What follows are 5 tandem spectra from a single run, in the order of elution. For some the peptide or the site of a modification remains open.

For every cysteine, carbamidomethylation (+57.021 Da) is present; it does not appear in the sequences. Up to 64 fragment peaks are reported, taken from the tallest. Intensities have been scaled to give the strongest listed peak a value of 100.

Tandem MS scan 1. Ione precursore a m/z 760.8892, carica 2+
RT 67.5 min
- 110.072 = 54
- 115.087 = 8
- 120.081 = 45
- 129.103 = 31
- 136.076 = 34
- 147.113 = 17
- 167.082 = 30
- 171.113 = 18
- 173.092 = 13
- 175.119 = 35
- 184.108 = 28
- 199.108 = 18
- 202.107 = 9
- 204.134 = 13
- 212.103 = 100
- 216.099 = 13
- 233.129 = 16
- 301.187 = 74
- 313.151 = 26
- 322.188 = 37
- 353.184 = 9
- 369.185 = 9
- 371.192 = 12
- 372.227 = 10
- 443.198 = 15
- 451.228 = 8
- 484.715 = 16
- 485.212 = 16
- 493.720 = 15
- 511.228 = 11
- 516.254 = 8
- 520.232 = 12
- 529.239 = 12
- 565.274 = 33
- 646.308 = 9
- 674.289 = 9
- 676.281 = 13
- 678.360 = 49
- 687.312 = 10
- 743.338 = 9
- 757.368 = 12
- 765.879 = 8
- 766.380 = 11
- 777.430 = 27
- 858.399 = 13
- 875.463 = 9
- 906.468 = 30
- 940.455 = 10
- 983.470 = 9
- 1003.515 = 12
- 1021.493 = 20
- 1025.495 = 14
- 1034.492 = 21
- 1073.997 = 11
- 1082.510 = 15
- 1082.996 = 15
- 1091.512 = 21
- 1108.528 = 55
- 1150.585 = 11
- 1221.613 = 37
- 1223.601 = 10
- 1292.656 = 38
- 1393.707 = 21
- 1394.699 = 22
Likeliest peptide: TPTAFQLENFAPGK (confidence 99%)
Stretches of unproven order: T1-P2, L7-F10
What each peak is:
- 110.072 = 54 (n/a)
- 115.087 = 8 (n/a)
- 120.081 = 45 (imm(F))
- 129.103 = 31 (y1-H2O)
- 136.076 = 34 (n/a)
- 147.113 = 17 (y1)
- 167.082 = 30 (n/a)
- 171.113 = 18 (a2)
- 173.092 = 13 (n/a)
- 175.119 = 35 (n/a)
- 184.108 = 28 (n/a)
- 199.108 = 18 (b2)
- 202.107 = 9 (n/a)
- 204.134 = 13 (y2)
- 212.103 = 100 (n/a)
- 216.099 = 13 (n/a)
- 233.129 = 16 (n/a)
- 301.187 = 74 (y3)
- 313.151 = 26 (n/a)
- 322.188 = 37 (n/a)
- 353.184 = 9 (b4-H2O)
- 369.185 = 9 (n/a)
- 371.192 = 12 (b4)
- 372.227 = 10 (y4)
- 443.198 = 15 (n/a)
- 451.228 = 8 (n/a)
- 484.715 = 16 (n/a)
- 485.212 = 16 (n/a)
- 493.720 = 15 (n/a)
- 511.228 = 11 (n/a)
- 516.254 = 8 (n/a)
- 520.232 = 12 (n/a)
- 529.239 = 12 (n/a)
- 565.274 = 33 (n/a)
- 646.308 = 9 (n/a)
- 674.289 = 9 (n/a)
- 676.281 = 13 (n/a)
- 678.360 = 49 (n/a)
- 687.312 = 10 (n/a)
- 743.338 = 9 (n/a)
- 757.368 = 12 (n/a)
- 765.879 = 8 (n/a)
- 766.380 = 11 (n/a)
- 777.430 = 27 (n/a)
- 858.399 = 13 (n/a)
- 875.463 = 9 (y8)
- 906.468 = 30 (n/a)
- 940.455 = 10 (n/a)
- 983.470 = 9 (n/a)
- 1003.515 = 12 (y9)
- 1021.493 = 20 (n/a)
- 1025.495 = 14 (n/a)
- 1034.492 = 21 (n/a)
- 1073.997 = 11 (n/a)
- 1082.510 = 15 (n/a)
- 1082.996 = 15 (n/a)
- 1091.512 = 21 (n/a)
- 1108.528 = 55 (n/a)
- 1150.585 = 11 (y10)
- 1221.613 = 37 (y11)
- 1223.601 = 10 (n/a)
- 1292.656 = 38 (n/a)
- 1393.707 = 21 (n/a)
- 1394.699 = 22 (n/a)
Likely interfering peptide: PNTSFSNHTALSDEVLNEFR [z=3] - y1 = 175.119, b2 = 212.103, b3 = 313.151, y2 = 322.188, y3 = 451.228, y4 = 565.274, y5 = 678.360, y6 = 777.430, y7 = 906.468, y8 = 1021.493, y9 = 1108.528, y11 = 1292.656

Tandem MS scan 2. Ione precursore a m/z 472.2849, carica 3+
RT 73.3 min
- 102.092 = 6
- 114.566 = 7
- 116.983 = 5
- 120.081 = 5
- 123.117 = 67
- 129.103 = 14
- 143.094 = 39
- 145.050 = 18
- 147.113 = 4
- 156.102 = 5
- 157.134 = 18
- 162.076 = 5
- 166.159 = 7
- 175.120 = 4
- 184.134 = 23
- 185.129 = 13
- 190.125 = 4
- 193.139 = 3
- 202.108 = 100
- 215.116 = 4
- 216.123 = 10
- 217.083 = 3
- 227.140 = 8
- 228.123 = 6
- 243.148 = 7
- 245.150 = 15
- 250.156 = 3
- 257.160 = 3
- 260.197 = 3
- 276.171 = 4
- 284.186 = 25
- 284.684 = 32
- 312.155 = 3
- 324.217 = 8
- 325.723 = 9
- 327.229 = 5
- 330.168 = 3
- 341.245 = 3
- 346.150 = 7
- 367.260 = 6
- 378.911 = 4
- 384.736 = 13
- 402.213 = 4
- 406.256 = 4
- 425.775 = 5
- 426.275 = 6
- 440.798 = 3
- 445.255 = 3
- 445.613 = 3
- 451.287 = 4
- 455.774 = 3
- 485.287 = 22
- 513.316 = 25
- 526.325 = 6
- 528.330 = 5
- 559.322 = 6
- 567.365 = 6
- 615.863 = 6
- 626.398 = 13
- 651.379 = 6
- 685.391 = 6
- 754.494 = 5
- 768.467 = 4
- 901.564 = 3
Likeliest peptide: LALTDFKLPIQR (confidence 99%)
Stretches of unproven order: T4-D5, P9-Q11
What each peak is:
- 102.092 = 6 (n/a)
- 114.566 = 7 (n/a)
- 116.983 = 5 (n/a)
- 120.081 = 5 (imm(F))
- 123.117 = 67 (n/a)
- 129.103 = 14 (n/a)
- 143.094 = 39 (n/a)
- 145.050 = 18 (n/a)
- 147.113 = 4 (n/a)
- 156.102 = 5 (n/a)
- 157.134 = 18 (a2)
- 162.076 = 5 (n/a)
- 166.159 = 7 (n/a)
- 175.120 = 4 (y1)
- 184.134 = 23 (n/a)
- 185.129 = 13 (b2)
- 190.125 = 4 (n/a)
- 193.139 = 3 (n/a)
- 202.108 = 100 (n/a)
- 215.116 = 4 (n/a)
- 216.123 = 10 (n/a)
- 217.083 = 3 (n/a)
- 227.140 = 8 (n/a)
- 228.123 = 6 (n/a)
- 243.148 = 7 (n/a)
- 245.150 = 15 (n/a)
- 250.156 = 3 (n/a)
- 257.160 = 3 (y4^2)
- 260.197 = 3 (n/a)
- 276.171 = 4 (n/a)
- 284.186 = 25 (n/a)
- 284.684 = 32 (n/a)
- 312.155 = 3 (n/a)
- 324.217 = 8 (n/a)
- 325.723 = 9 (n/a)
- 327.229 = 5 (n/a)
- 330.168 = 3 (n/a)
- 341.245 = 3 (n/a)
- 346.150 = 7 (n/a)
- 367.260 = 6 (n/a)
- 378.911 = 4 (n/a)
- 384.736 = 13 (n/a)
- 402.213 = 4 (n/a)
- 406.256 = 4 (n/a)
- 425.775 = 5 (n/a)
- 426.275 = 6 (n/a)
- 440.798 = 3 (n/a)
- 445.255 = 3 (n/a)
- 445.613 = 3 (n/a)
- 451.287 = 4 (y7^2)
- 455.774 = 3 (n/a)
- 485.287 = 22 (n/a)
- 513.316 = 25 (y4)
- 526.325 = 6 (n/a)
- 528.330 = 5 (n/a)
- 559.322 = 6 (y9^2)
- 567.365 = 6 (n/a)
- 615.863 = 6 (y10^2)
- 626.398 = 13 (y5)
- 651.379 = 6 (y11^2)
- 685.391 = 6 (n/a)
- 754.494 = 5 (y6)
- 768.467 = 4 (n/a)
- 901.564 = 3 (y7)

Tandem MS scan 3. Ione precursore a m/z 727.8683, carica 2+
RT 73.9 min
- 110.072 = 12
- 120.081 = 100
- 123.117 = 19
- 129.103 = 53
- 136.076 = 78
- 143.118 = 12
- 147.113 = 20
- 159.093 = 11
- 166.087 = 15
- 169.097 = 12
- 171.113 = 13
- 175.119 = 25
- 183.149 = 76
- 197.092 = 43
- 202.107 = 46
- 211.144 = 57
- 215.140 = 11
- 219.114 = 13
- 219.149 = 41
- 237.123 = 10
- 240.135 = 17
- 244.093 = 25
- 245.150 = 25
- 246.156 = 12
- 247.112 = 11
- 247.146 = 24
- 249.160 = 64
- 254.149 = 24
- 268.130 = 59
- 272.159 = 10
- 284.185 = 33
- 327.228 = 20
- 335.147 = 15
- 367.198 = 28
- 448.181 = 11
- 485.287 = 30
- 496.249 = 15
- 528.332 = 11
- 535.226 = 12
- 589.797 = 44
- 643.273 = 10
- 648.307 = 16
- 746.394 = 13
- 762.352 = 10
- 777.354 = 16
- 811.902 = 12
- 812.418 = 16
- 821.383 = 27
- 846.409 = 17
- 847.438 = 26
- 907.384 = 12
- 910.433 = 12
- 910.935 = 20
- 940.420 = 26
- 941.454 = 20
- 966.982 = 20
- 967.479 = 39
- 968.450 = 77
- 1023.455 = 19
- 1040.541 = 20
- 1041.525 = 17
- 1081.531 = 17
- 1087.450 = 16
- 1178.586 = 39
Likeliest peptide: YIPLFSENASWK (confidence 90%)
Stretches of unproven order: Y1-I2, S6-W11
What each peak is:
- 110.072 = 12 (n/a)
- 120.081 = 100 (imm(F))
- 123.117 = 19 (n/a)
- 129.103 = 53 (y1-H2O)
- 136.076 = 78 (imm(Y))
- 143.118 = 12 (n/a)
- 147.113 = 20 (y1)
- 159.093 = 11 (imm(W))
- 166.087 = 15 (n/a)
- 169.097 = 12 (n/a)
- 171.113 = 13 (n/a)
- 175.119 = 25 (n/a)
- 183.149 = 76 (n/a)
- 197.092 = 43 (n/a)
- 202.107 = 46 (n/a)
- 211.144 = 57 (n/a)
- 215.140 = 11 (n/a)
- 219.114 = 13 (n/a)
- 219.149 = 41 (n/a)
- 237.123 = 10 (n/a)
- 240.135 = 17 (n/a)
- 244.093 = 25 (n/a)
- 245.150 = 25 (n/a)
- 246.156 = 12 (n/a)
- 247.112 = 11 (n/a)
- 247.146 = 24 (n/a)
- 249.160 = 64 (a2)
- 254.149 = 24 (n/a)
- 268.130 = 59 (n/a)
- 272.159 = 10 (n/a)
- 284.185 = 33 (n/a)
- 327.228 = 20 (n/a)
- 335.147 = 15 (n/a)
- 367.198 = 28 (n/a)
- 448.181 = 11 (n/a)
- 485.287 = 30 (n/a)
- 496.249 = 15 (n/a)
- 528.332 = 11 (n/a)
- 535.226 = 12 (n/a)
- 589.797 = 44 (y10^2)
- 643.273 = 10 (n/a)
- 648.307 = 16 (n/a)
- 746.394 = 13 (n/a)
- 762.352 = 10 (n/a)
- 777.354 = 16 (n/a)
- 811.902 = 12 (n/a)
- 812.418 = 16 (n/a)
- 821.383 = 27 (y7)
- 846.409 = 17 (n/a)
- 847.438 = 26 (n/a)
- 907.384 = 12 (n/a)
- 910.433 = 12 (n/a)
- 910.935 = 20 (n/a)
- 940.420 = 26 (n/a)
- 941.454 = 20 (n/a)
- 966.982 = 20 (n/a)
- 967.479 = 39 (n/a)
- 968.450 = 77 (y8)
- 1023.455 = 19 (n/a)
- 1040.541 = 20 (n/a)
- 1041.525 = 17 (n/a)
- 1081.531 = 17 (y9)
- 1087.450 = 16 (n/a)
- 1178.586 = 39 (y10)
Likely interfering peptide: AGDFGIVM(+15.99)EDTAITHLSFSR [z=3] - y1 = 175.119, b3 = 244.093, b5 = 448.181, y4 = 496.249, y6 = 746.394, y7 = 847.438

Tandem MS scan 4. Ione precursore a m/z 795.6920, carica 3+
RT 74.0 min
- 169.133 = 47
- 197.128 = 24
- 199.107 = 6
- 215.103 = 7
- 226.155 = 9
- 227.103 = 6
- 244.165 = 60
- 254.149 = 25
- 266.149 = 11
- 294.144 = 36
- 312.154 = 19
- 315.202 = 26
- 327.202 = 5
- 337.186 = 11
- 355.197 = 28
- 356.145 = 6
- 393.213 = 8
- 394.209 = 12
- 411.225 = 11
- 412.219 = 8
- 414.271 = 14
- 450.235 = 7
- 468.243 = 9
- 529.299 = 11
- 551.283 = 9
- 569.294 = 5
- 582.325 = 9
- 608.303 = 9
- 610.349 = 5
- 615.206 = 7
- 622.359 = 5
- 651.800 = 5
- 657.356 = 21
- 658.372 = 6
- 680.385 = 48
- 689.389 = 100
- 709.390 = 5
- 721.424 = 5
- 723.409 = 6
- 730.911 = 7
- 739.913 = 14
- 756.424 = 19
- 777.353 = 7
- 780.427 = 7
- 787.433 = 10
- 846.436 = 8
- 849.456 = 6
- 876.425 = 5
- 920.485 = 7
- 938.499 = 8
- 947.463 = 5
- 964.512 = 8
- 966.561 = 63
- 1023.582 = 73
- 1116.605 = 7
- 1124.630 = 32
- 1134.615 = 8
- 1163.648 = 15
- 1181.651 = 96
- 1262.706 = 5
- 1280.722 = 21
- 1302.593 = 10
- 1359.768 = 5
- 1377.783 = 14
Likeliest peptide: SSYFDNINAAPEEAVDQSWNK (confidence 60%)
What each peak is:
- 169.133 = 47 (n/a)
- 197.128 = 24 (n/a)
- 199.107 = 6 (n/a)
- 215.103 = 7 (n/a)
- 226.155 = 9 (n/a)
- 227.103 = 6 (n/a)
- 244.165 = 60 (n/a)
- 254.149 = 25 (n/a)
- 266.149 = 11 (n/a)
- 294.144 = 36 (n/a)
- 312.154 = 19 (n/a)
- 315.202 = 26 (n/a)
- 327.202 = 5 (n/a)
- 337.186 = 11 (n/a)
- 355.197 = 28 (n/a)
- 356.145 = 6 (n/a)
- 393.213 = 8 (n/a)
- 394.209 = 12 (n/a)
- 411.225 = 11 (n/a)
- 412.219 = 8 (n/a)
- 414.271 = 14 (n/a)
- 450.235 = 7 (n/a)
- 468.243 = 9 (n/a)
- 529.299 = 11 (n/a)
- 551.283 = 9 (n/a)
- 569.294 = 5 (n/a)
- 582.325 = 9 (n/a)
- 608.303 = 9 (n/a)
- 610.349 = 5 (n/a)
- 615.206 = 7 (n/a)
- 622.359 = 5 (n/a)
- 651.800 = 5 (y11^2)
- 657.356 = 21 (n/a)
- 658.372 = 6 (n/a)
- 680.385 = 48 (n/a)
- 689.389 = 100 (n/a)
- 709.390 = 5 (n/a)
- 721.424 = 5 (n/a)
- 723.409 = 6 (n/a)
- 730.911 = 7 (n/a)
- 739.913 = 14 (n/a)
- 756.424 = 19 (n/a)
- 777.353 = 7 (y6)
- 780.427 = 7 (n/a)
- 787.433 = 10 (n/a)
- 846.436 = 8 (n/a)
- 849.456 = 6 (n/a)
- 876.425 = 5 (y7)
- 920.485 = 7 (n/a)
- 938.499 = 8 (n/a)
- 947.463 = 5 (y8)
- 964.512 = 8 (n/a)
- 966.561 = 63 (n/a)
- 1023.582 = 73 (n/a)
- 1116.605 = 7 (n/a)
- 1124.630 = 32 (n/a)
- 1134.615 = 8 (n/a)
- 1163.648 = 15 (n/a)
- 1181.651 = 96 (n/a)
- 1262.706 = 5 (n/a)
- 1280.722 = 21 (n/a)
- 1302.593 = 10 (y11)
- 1359.768 = 5 (n/a)
- 1377.783 = 14 (n/a)

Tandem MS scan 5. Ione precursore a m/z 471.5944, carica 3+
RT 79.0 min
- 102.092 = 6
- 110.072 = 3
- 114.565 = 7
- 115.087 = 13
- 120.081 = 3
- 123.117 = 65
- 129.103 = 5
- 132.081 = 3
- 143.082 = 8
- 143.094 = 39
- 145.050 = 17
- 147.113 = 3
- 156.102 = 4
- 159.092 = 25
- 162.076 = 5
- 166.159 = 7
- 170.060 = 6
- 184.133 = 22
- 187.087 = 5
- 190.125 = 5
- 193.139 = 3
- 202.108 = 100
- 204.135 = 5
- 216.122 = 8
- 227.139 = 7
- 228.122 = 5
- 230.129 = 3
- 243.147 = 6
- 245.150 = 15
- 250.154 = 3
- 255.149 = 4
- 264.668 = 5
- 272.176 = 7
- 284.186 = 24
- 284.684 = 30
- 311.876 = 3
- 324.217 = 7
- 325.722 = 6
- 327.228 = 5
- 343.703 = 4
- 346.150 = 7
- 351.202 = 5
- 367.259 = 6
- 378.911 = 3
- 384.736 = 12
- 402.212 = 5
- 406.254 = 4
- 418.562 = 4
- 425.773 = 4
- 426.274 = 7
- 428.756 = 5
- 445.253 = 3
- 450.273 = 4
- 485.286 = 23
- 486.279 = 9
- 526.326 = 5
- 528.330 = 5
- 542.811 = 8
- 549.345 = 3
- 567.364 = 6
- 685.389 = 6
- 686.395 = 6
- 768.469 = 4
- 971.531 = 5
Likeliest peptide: AAWLDGLHVVFGK (confidence 99%)
Stretches of unproven order: G6-L7
What each peak is:
- 102.092 = 6 (n/a)
- 110.072 = 3 (imm(H))
- 114.565 = 7 (n/a)
- 115.087 = 13 (a2)
- 120.081 = 3 (imm(F))
- 123.117 = 65 (n/a)
- 129.103 = 5 (y1-H2O)
- 132.081 = 3 (n/a)
- 143.082 = 8 (b2)
- 143.094 = 39 (n/a)
- 145.050 = 17 (n/a)
- 147.113 = 3 (y1)
- 156.102 = 4 (n/a)
- 159.092 = 25 (imm(W))
- 162.076 = 5 (n/a)
- 166.159 = 7 (n/a)
- 170.060 = 6 (n/a)
- 184.133 = 22 (n/a)
- 187.087 = 5 (n/a)
- 190.125 = 5 (n/a)
- 193.139 = 3 (n/a)
- 202.108 = 100 (n/a)
- 204.135 = 5 (y2)
- 216.122 = 8 (n/a)
- 227.139 = 7 (n/a)
- 228.122 = 5 (n/a)
- 230.129 = 3 (n/a)
- 243.147 = 6 (n/a)
- 245.150 = 15 (n/a)
- 250.154 = 3 (n/a)
- 255.149 = 4 (n/a)
- 264.668 = 5 (n/a)
- 272.176 = 7 (n/a)
- 284.186 = 24 (n/a)
- 284.684 = 30 (n/a)
- 311.876 = 3 (n/a)
- 324.217 = 7 (n/a)
- 325.722 = 6 (n/a)
- 327.228 = 5 (n/a)
- 343.703 = 4 (y6^2)
- 346.150 = 7 (n/a)
- 351.202 = 5 (y3)
- 367.259 = 6 (n/a)
- 378.911 = 3 (n/a)
- 384.736 = 12 (n/a)
- 402.212 = 5 (n/a)
- 406.254 = 4 (n/a)
- 418.562 = 4 (n/a)
- 425.773 = 4 (n/a)
- 426.274 = 7 (n/a)
- 428.756 = 5 (y8^2)
- 445.253 = 3 (n/a)
- 450.273 = 4 (y4)
- 485.286 = 23 (n/a)
- 486.279 = 9 (n/a)
- 526.326 = 5 (n/a)
- 528.330 = 5 (n/a)
- 542.811 = 8 (y10^2)
- 549.345 = 3 (y5)
- 567.364 = 6 (n/a)
- 685.389 = 6 (n/a)
- 686.395 = 6 (y6)
- 768.469 = 4 (n/a)
- 971.531 = 5 (y9)

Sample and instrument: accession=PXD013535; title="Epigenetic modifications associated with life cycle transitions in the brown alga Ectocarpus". Organism of origin: Ectocarpus siliculosus. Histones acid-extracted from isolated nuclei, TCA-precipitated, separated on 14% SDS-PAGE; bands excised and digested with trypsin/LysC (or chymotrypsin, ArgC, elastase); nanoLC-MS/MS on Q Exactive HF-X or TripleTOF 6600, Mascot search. Sample conditions: strain: Ec32; material: histones from isolated nuclei; extract: acid-extracted histones, SDS-PAGE gel band, protease digest. Protease for the digest: trypsin. Note that the data were acquired on Q Exactive HF-X with HCD fragmentation.